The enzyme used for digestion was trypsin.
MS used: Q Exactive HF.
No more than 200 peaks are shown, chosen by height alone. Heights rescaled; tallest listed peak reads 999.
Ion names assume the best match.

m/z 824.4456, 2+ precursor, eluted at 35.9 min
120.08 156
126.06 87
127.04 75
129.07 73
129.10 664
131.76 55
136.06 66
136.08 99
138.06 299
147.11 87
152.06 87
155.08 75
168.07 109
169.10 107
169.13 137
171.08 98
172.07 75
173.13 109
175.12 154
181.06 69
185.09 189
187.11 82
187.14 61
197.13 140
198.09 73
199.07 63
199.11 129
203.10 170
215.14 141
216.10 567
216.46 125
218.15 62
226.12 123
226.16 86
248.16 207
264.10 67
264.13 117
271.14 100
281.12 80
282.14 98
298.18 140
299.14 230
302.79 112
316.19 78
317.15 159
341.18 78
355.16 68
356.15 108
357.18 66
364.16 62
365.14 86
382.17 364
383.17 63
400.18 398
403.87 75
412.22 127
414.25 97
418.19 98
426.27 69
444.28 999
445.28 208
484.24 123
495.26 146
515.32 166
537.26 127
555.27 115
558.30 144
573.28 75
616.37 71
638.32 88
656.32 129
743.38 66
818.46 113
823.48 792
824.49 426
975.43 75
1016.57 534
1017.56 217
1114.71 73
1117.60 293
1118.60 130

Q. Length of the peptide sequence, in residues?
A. 16 residues.

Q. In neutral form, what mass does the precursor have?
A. 1646.877 Da, calculated as (m/z − 1.00728) × 2.

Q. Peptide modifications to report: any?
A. No, none.

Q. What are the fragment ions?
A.
- y1-H2O, 129.10
- y1, 147.11
- b2-H2O, 198.09
- b2-NH3, 199.07
- b2, 216.10
- y2, 248.16
- int(PVT), 298.18
- b3-H2O, 299.14
- int(TTI), 316.19
- b3, 317.15
- b4-H2O, 400.18
- b4, 418.19
- y4-H2O, 426.27
- y4, 444.28
- y4 13C, 445.28
- y5, 515.32
- y6, 616.37
- y8, 818.46
- y10, 1016.57
- y11, 1117.60
- y11 13C, 1118.60

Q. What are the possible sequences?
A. TNTTITPTTTTAPVTK, probability 99%

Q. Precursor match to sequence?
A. The expected m/z is 824.4436, making the error +2.4 ppm.

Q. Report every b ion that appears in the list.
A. b2, b3 and b4.

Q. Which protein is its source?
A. Glucosamine 6-phosphate N-acetyltransferase (Aud_005202, A0A8E0QTY3, Aspergillus udagawae), residues 2 to 17; number of other genes with the same peptide: 3.